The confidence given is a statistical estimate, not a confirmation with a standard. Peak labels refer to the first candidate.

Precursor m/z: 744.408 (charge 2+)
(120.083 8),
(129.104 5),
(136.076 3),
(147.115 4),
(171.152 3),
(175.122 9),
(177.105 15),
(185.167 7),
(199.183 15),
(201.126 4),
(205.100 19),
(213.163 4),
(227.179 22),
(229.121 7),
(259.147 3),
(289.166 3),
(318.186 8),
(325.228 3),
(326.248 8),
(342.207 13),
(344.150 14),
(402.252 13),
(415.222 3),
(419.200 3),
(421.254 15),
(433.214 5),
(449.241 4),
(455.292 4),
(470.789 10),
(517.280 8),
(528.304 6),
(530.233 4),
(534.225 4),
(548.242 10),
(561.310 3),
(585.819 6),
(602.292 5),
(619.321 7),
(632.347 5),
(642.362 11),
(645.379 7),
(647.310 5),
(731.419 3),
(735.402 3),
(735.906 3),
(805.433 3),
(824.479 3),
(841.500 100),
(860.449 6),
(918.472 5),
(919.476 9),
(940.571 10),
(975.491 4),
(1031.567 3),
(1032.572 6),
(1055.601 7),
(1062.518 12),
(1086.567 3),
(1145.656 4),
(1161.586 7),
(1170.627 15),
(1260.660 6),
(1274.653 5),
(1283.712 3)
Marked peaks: y(7) at 841.500, b(2) at 205.100, y(10) at 1170.627, y(7)^2 at 421.254, a(2) at 177.105, int LDD at 344.150, y(3) at 402.252, y(11)^2 at 642.362, y(8) at 940.571, y(8)^2 at 470.789, b(5) at 548.242, y(1) at 175.122, y(4) at 517.280, imm(F) at 120.083, b(3) at 318.186, y(5) at 645.379, int LD at 229.121, a(6) at 619.321, y(9) at 1055.601, y(10)^2 at 585.819, y(9)^2 at 528.304, b(6) at 647.310, b(4) at 433.214, int LD-28 at 201.126, b(5)-18 at 530.233, y(11) at 1283.712, int PVK at 325.228, y(7)-17 at 824.479, y(2) at 289.166, p-18^2+i at 735.906, p-18^2 at 735.402, b(10) at 1086.567
Best candidate: GFLDDVPVKDINR
Probability correct: 0.99
PTMs: none
Probably co-isolated: IIVVSDEVAADTVR, 2+, precursor 743.92. Ions: b(2) at 227.179, b(3) at 326.248, y(5) at 561.310, y(6) at 632.347, y(7) at 731.419, y(9) at 975.491, y(10) at 1062.518, y(11) at 1161.586, y(12) at 1260.660

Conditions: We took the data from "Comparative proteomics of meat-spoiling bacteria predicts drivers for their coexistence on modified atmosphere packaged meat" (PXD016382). The sample: material: bacterial cells; medium: meat simulation medium; time: exponential growth phase. Peptides were produced with trypsin as the protease. MS/MS on Q Exactive HF-X, fragmentation by HCD.